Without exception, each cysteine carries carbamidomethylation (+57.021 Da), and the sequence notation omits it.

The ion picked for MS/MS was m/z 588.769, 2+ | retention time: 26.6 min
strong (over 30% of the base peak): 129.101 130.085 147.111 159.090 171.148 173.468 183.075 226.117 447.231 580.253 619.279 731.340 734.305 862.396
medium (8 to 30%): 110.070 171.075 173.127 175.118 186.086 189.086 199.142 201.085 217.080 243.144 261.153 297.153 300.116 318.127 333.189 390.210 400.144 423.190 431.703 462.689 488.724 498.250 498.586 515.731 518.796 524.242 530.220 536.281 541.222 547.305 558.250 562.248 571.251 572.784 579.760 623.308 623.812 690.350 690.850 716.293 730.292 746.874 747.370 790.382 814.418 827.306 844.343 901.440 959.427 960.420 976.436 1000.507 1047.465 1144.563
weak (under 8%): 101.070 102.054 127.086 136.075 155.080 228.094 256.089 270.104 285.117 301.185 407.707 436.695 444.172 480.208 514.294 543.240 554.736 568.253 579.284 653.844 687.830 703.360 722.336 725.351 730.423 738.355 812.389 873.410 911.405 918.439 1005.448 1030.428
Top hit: [Acetyl]-SANKDGDGGWK
Assignment confidence: confident, 99%
Runners-up: nothing close
Modifications: acetylation on the N-terminus
Molecular formula: C49H73N15O19
Intensity explained: 50%
Bond coverage: 9 of 10
Precursor neutral mass: 1175.523 Da
Marked peaks:
102.054 a1
129.101 y1-H2O
130.085 y1-NH3
147.111 y1
159.090 immonium W
183.075 b2-H2O
186.086 int. AN
201.085 b2
243.144 int. NK
333.189 y2
390.210 y3
423.190 y8-NH3 2+
431.703 y8 2+
447.231 y4
480.208 y9-NH3 2+
488.724 y9 2+
515.731 y10-NH3 2+
524.242 y10 2+
541.222 b5-NH3
558.250 b5
579.760 precursor-H2O 2+
580.253 precursor-NH3 2+
619.279 y6
716.293 y7-H2O
730.292 b7
734.305 y7
827.306 b9-NH3
844.343 b9
862.396 y8
976.436 y9

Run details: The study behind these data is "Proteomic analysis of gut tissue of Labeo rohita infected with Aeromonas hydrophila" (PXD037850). Organism(s): Labeo rohita. Recorded for this sample: material: intestine tissue; treatment: vehicle (PBS injection); time: 48 hours post infection. The digesting enzyme was trypsin. The spectra come from Orbitrap Fusion, and fragmentation was by HCD.